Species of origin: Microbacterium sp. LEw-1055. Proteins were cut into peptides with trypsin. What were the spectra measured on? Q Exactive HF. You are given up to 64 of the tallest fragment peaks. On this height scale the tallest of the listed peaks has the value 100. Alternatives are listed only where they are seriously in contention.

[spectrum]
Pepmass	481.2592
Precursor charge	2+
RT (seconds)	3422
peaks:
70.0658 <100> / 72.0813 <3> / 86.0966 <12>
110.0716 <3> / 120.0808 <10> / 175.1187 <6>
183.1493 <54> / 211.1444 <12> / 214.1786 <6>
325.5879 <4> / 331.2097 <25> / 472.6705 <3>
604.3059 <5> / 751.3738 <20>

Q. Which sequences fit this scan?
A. PLFGTDGVR
How sure: 95%

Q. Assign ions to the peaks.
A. 70.0658 = imm. P | 183.1493 = a2 | 331.2097 = y3 | 751.3738 = y7 | 211.1444 = b2 | 86.0966 = imm. L/I | 120.0808 = imm. F | 175.1187 = y1 | 604.3059 = y6 | 72.0813 = imm. V

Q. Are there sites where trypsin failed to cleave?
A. No.

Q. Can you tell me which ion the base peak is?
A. It is imm. P at m/z 70.0658: the immonium ion of proline.

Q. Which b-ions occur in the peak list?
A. b2.

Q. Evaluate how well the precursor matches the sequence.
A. Theoretical m/z = 481.2587, thus error = +1.0 ppm.